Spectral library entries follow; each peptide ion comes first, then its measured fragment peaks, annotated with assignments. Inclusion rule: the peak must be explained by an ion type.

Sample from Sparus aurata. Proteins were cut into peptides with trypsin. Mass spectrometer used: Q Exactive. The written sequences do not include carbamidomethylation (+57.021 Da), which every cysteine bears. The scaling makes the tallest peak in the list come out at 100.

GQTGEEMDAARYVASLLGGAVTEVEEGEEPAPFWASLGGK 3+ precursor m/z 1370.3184
316.113   8 [int(GEE)]
330.165   8 [int(VTE)]
374.240   6 [y4]
461.269   29 [y5]
502.245   5 [int(APFW)]
532.308   27 [y6]
718.386   20 [y7]
962.506   53 [y9]
980.967   7 [b20-NH3++]
1033.543   7 [y10]
1130.594   100 [y11]
1241.629   6 [y12-H2O]
1259.641   23 [y12]
1388.669   8 [y13]
1408.608   13 [b13]
1409.614   13 [b13 isotope]
1445.698   26 [y14]
1479.650   19 [b14]
1566.690   7 [b15]
1574.752   13 [y15]
1679.756   12 [b16]
1703.785   14 [y16]
1792.850   26 [b17]
1802.852   9 [y17]
1977.926   8 [b20]
2032.960   7 [y19]
Probability: 99%

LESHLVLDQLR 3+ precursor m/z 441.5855
101.071   18 [imm(Q)]
102.055   37 [imm(E)]
110.071   100 [imm(H)]
175.118   69 [y1]
215.138   47 [a2]
336.128   29 [int(ESH-H2O)]
338.180   23 [int(SHL)]
354.139   28 [int(ESH)]
416.259   50 [y3]
439.228   20 [a4]
449.212   14 [b4-H2O]
467.223   31 [b4]
497.294   18 [y8++]
531.286   52 [y4]
580.305   17 [b5]
644.369   75 [y5]
743.437   70 [y6]
856.520   47 [y7]
Probability: 99%

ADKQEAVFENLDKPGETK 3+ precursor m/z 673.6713
143.118   26 [int(AV-CO)]
147.112   48 [y1]
171.112   28 [int(AV)]
201.086   14 [int(EA)]
201.123   35 [int(LD-CO)]
229.117   42 [int(LD)]
244.092   17 [int(EN)]
244.128   19 [int(DK)]
248.160   44 [y2]
277.118   21 [int(FE)]
284.123   17 [int(PGE)]
329.143   15 [int(QEA)]
385.170   14 [int(PGET)]
425.214   14 [b4-H2O]
443.223   20 [b4]
531.276   100 [y5]
565.785   19 [y10++]
572.265   15 [b5]
639.319   19 [y11++]
643.302   23 [b6]
659.369   37 [y6]
724.370   15 [y13++]
742.370   32 [b7]
774.395   48 [y7]
844.411   16 [y15-NH3++]
887.476   15 [y8]
1001.528   26 [y9]
1130.567   20 [y10]
1277.631   18 [y11]
Probability: 99%

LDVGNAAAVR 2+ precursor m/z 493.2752
72.081   100 [imm(V)]
86.097   73 [imm(L/I)]
175.119   16 [y1]
201.123   41 [a2]
229.118   28 [b2]
416.261   29 [y4]
487.299   18 [y5]
658.362   42 [y7]
Probability: 99%

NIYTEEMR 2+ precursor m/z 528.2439
74.060   5 [imm(T)]
84.045   17 [imm(E-H2O)]
86.097   100 [imm(L/I)]
87.056   11 [a1]
102.055   13 [imm(E)]
136.075   29 [imm(Y)]
175.118   13 [y1]
200.139   81 [a2]
228.133   14 [b2]
265.117   7 [int(YT)]
306.158   9 [y2]
564.243   6 [y4]
665.289   16 [y5]
828.352   39 [y6]
Probability: 99%